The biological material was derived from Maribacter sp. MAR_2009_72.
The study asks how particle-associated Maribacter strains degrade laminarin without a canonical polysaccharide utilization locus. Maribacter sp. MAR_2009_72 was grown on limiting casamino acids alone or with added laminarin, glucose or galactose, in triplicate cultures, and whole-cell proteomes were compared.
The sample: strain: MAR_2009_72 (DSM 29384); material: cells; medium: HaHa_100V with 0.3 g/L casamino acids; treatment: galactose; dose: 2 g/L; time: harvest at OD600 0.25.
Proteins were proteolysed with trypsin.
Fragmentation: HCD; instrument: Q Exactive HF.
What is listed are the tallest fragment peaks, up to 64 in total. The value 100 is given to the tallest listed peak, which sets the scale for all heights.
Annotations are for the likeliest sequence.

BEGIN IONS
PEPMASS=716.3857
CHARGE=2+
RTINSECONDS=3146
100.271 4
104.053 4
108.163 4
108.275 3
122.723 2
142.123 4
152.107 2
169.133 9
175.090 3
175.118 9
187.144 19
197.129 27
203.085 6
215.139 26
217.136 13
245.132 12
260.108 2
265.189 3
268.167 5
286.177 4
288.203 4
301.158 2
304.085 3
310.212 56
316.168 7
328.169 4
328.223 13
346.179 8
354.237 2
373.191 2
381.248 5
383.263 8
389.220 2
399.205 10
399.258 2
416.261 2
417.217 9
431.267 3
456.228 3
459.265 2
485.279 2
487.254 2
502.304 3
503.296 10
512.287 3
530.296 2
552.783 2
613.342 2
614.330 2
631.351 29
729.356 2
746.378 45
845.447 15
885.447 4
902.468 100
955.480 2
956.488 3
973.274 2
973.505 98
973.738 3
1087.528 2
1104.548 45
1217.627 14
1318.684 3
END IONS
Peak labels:
imm. M 104.05
internal MA-CO 175.09
y1 175.12
a2 187.14
b2-H2O 197.13
internal MA 203.09
b2 215.14
internal LM-CO 217.14
internal LM 245.13
internal MAG 260.11
y2 288.20
b3-H2O 310.21
internal LMA 316.17
internal TLM-H2O 328.17
b3 328.22
internal TLM 346.18
internal LMAG 373.19
y3 416.26
internal TLMA 417.22
a4 431.27
b4 459.27
y4-H2O 485.28
y9(2+) 487.25
a5 502.30
y4 503.30
b5-H2O 512.29
b5 530.30
y5-H2O 613.34
y5-NH3 614.33
y5 631.35
y6-NH3 729.36
y6 746.38
y7 845.45
y8-NH3 885.45
y8 902.47
y9-NH3 956.49
y9 973.51
y10-NH3 1087.53
y10 1104.55
y11 1217.63
y12 1318.68
Proposed peptides:
#1 LTLMAGVDQSQLR 99%
Modifications: none
Calculated mass: 1430.7551 Da
Error: +1.2 ppm
Matched intensity: 88%
Backbone bonds with an ion: 12 of 12
Precursor neutral mass: 1430.757 Da
Order not shown by the fragments: none